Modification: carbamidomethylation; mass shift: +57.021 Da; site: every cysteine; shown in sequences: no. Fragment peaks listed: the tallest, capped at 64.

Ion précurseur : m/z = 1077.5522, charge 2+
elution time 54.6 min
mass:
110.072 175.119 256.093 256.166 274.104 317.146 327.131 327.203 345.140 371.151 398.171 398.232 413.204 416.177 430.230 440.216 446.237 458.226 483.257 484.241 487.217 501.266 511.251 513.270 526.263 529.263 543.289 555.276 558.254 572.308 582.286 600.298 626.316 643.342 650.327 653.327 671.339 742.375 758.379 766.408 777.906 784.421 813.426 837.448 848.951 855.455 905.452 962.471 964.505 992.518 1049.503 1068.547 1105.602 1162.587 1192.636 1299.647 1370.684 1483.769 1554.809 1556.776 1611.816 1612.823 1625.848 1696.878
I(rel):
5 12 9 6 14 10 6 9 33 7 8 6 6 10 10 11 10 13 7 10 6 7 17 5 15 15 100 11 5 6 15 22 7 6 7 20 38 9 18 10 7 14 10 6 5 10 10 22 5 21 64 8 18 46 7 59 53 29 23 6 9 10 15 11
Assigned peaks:
110.072  immonium H
175.119  y1
256.093  b3-18
256.166  int ALA
274.104  b3
317.146  a4
327.131  b4-18
327.203  int ALAA
345.140  b4
430.230  a5
440.216  b5-18
446.237  y4
458.226  b5
501.266  a6
511.251  b6-18
526.263  y5-17
529.263  b6
543.289  y5
572.308  a7
582.286  b7-18
600.298  b7
643.342  a8
650.327  y12(2+)
653.327  b8-18
671.339  b8
742.375  b16(2+)
758.379  y7
766.408  b9-18
777.906  y15(2+)
784.421  b9
813.426  y16(2+)
837.448  b10-18
848.951  y17(2+)
855.455  b10
905.452  y8
962.471  y9
992.518  b11
1049.503  y10
1068.547  p-18(2+)
1105.602  b12
1162.587  y11
1192.636  b13
1299.647  y12
1370.684  y13
1483.769  b16
1554.809  y15
1611.816  b17
1612.823  b17 13C
1625.848  y16
1696.878  y17
Candidates, best first:
1. GTDALAAALAHLSGFSQPPSSR (99%)
Modifications: none; Calculated mass: 2153.0865 Da; Precursor mass error: +1.5 ppm; Matched intensity: 90%; Cleavages seen: 17 of 21; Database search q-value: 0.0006; Precursor neutral mass: 2153.090 Da

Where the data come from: Source species: Arabidopsis thaliana. Sample conditions: material: 7-day-old seedling lysate. The proteins were cleaved with trypsin. MS/MS acquired on Q Exactive HF-X.